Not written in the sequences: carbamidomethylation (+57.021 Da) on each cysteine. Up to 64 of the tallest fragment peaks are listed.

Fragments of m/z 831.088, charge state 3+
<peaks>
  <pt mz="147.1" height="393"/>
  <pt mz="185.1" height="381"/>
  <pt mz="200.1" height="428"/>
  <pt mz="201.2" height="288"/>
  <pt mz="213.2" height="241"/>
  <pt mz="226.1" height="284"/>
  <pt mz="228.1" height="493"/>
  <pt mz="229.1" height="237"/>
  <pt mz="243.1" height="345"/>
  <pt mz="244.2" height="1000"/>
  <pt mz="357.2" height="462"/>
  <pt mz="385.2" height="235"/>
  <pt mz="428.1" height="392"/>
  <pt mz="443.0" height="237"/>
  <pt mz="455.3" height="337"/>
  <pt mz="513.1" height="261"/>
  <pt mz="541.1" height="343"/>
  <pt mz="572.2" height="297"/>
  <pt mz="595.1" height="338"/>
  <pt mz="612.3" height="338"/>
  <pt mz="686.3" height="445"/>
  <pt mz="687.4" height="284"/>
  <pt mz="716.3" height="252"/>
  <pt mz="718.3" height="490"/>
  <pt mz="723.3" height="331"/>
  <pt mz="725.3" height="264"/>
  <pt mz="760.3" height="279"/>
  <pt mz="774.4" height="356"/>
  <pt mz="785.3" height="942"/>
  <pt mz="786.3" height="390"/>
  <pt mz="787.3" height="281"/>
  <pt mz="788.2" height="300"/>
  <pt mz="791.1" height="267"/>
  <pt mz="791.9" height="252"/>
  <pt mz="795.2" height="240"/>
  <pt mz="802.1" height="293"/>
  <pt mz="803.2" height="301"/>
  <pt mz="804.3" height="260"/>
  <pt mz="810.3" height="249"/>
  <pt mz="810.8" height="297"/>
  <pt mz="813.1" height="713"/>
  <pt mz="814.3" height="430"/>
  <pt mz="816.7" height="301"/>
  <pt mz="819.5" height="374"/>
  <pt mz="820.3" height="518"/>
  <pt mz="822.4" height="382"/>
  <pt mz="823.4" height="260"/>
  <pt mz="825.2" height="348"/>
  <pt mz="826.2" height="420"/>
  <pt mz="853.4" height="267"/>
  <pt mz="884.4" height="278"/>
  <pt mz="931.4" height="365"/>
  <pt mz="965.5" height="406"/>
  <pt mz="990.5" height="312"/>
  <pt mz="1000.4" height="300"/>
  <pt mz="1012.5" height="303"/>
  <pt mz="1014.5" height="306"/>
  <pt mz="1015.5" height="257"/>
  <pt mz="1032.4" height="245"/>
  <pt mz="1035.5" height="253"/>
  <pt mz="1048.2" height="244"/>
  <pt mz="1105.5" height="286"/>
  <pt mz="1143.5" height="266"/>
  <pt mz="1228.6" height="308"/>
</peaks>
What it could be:
1) NLEALALDM[+15.9949]M[+15.9949]ESEQVVDLTLPK 0.90
Mods: oxidation on M9 and oxidation on M10; Molecular formula: C106H179N25O39S2; Bonds covered: 13 of 21
Explained peaks: y2+ 244.2, y7+ 785.3, b2+ 228.1, y3+ or b3+ 357.2, y6+ 686.3, a2+ 200.1, y14++ 826.2, y1+ 147.1, b4+ 428.1, y7+ 13C 786.3, precursor-H2O+++ 825.2, b5+ 541.1, b6+ 612.3, y11+ 1228.6, y9+ 1012.5, y2-H2O+ 226.1, y8+ 884.4, b7+ 725.3, y18++ 1032.4, b14-H2O++ 795.2, y8++ 443.0

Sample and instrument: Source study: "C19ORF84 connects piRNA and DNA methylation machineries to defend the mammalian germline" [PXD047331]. The sample was obtained from Mus musculus. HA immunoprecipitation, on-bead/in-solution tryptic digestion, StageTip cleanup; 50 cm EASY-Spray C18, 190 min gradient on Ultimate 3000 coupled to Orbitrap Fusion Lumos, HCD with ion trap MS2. Digestion enzyme: trypsin. Instrument: Orbitrap Fusion Lumos, HCD. Fragments were measured at unit resolution, so match them within 0.5 m/z.